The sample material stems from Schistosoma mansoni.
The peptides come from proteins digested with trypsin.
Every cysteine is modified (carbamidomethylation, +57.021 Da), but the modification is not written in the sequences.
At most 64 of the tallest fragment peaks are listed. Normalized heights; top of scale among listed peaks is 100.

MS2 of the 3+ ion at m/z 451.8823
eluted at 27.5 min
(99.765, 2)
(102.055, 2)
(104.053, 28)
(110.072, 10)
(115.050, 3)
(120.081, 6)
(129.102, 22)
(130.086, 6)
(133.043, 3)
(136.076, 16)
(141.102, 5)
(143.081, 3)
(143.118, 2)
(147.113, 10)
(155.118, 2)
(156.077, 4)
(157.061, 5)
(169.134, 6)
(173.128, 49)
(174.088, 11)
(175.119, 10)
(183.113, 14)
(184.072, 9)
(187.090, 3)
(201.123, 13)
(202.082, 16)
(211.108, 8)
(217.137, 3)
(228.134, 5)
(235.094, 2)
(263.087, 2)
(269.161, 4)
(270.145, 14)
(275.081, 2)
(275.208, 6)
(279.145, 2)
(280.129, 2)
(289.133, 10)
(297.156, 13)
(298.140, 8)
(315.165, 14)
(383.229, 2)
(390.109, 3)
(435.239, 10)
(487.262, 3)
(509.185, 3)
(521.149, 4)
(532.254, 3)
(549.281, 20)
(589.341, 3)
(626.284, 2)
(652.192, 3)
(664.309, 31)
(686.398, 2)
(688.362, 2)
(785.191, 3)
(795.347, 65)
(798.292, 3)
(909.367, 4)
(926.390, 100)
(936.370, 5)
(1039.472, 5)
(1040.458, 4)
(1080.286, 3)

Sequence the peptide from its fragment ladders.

Since the precursor at m/z 451.8823 has charge 3+, its neutral mass is 1352.625 Da.

Reading the y ions from the C-terminus, with water plus a proton (19.018) as the start:
y1 147.113: +128.095 = K
y2 275.208: +128.095 = K
y3 435.239: +160.031 = C(+57.02)
y4 549.281: +114.042 = N
y5 664.309: +115.028 = D
y6 795.347: +131.038 = M
y7 926.390: +131.043 = M
y8 1039.472: +113.082 = L/I
The gap from the last y ion to the whole peptide (MH+) is 314.16, which corresponds to maybe K + W; order not shown

From a start of one proton (1.007), the b ions read from the N-terminal end:
b2 228.134: +227.127 = maybe A + R, or L/I + N, or Q + V; order not shown
b3 315.165: +87.031 = S

These singly charged ions give only part of the sequence: [227.127]SLMMDNCKK. L is written for L/I.

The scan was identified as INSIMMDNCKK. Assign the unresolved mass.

Gap 227.127 -> IN (227.127)
Its calculated mass is 1352.625 Da, and the precursor gives 1352.625.

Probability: 99%
Assignments: y7+ = 926.390 | y6+ = 795.347 | SI-CO internal = 173.128 | y5+ = 664.309 | imm M = 104.053 | y1-H2O+ = 129.102 | y4+ = 549.281 | NS internal = 202.082 | b3+ = 315.165 | SI-H2O internal = 183.113 | b3-H2O+ = 297.156 | SI internal = 201.123 | NS-CO internal = 174.088 | CK internal = 289.133 | y1+ = 147.113 | y3+ = 435.239 | NS-H2O internal = 184.072 | b3-NH3+ = 298.140 | b2-NH3+ = 211.108 | y2+ = 275.208 | y1-NH3+ = 130.086 | y8+ = 1039.472 | b2+ = 228.134 | MDNC internal = 521.149 | y7-NH3+ = 909.367 | y4-NH3+ = 532.254 | imm C(cam) = 133.043 | DNC internal = 390.109 | MM-CO internal = 235.094 | MM internal = 263.087 | NC internal = 275.081